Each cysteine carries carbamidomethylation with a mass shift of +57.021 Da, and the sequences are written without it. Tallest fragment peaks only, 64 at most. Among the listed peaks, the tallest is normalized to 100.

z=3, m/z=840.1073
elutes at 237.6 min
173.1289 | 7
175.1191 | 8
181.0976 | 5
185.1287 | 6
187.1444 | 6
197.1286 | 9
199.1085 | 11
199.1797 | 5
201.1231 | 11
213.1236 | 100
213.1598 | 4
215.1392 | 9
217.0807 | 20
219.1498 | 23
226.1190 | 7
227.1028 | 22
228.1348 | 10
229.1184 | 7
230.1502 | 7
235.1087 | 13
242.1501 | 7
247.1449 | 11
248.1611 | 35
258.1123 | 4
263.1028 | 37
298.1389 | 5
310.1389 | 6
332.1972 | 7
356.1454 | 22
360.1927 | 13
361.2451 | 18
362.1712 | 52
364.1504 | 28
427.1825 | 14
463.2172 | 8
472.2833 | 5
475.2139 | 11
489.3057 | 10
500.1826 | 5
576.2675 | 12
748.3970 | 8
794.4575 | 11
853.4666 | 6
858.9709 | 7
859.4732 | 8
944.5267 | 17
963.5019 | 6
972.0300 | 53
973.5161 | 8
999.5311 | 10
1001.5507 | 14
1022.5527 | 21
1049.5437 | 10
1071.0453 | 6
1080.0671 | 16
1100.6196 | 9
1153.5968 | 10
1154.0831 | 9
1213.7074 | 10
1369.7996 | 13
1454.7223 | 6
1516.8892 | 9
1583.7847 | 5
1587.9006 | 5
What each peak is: y2 248.1611, y3 361.2451, y4 489.3057, y6 748.3970, y8 944.5267, y9 1100.6196, y10 1213.7074, y12 1369.7996, y13 1516.8892, y14 1587.9006, y14++ 794.4575, y15++ 858.9709, y17++ 972.0300, y18++ 1022.5527, y19++ 1080.0671, y20++ 1153.5968, b2 213.1236, b3 360.1927, b4 475.2139, b5 576.2675, y2-H2O 230.1502, y4-NH3 472.2833, y17-NH3++ 963.5019, y19-H2O++ 1071.0453, a2 185.1287, a3 332.1972, int TP-H2O 181.0976, int LT-CO 187.1444, int PV 197.1286, int TP 199.1085, int VL 213.1598, int LT 215.1392, int DT 217.0807, int VF-CO 219.1498, int PE 227.1028, int VQ 228.1348, int FD-CO 235.1087, int QL 242.1501, int VF 247.1449, int FD 263.1028, int PEE 356.1454, int VFD 362.1712, int FDT 364.1504, int PEEA 427.1825, int VFDT 463.2172, y15++ iso1 859.4732
Candidate: [+42.0106]-AVFDTPEEAFGVLRPVCVQLTK
Confidence in the match: firm
Next best: none found
Modified residues: acetylation on the N-terminus; Molecular formula: C114H180N28O34S; Calculated mass: 2517.2937 Da; Bonds covered: 15 of 21; Protein match: TELO2-interacting protein 1 homolog (TTI1, O43156); Location: 2-23; Organism: Homo sapiens; Residues whose order the peaks leave open: A1-V2, P6-E7, G11-V12, P15-V16, C17-V18, T21-K22

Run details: Material from Homo sapiens was analysed. Recorded for this sample: material: cell line; strain: OVCAR3. Protein digestion was performed with trypsin. Spectra were acquired by HCD fragmentation.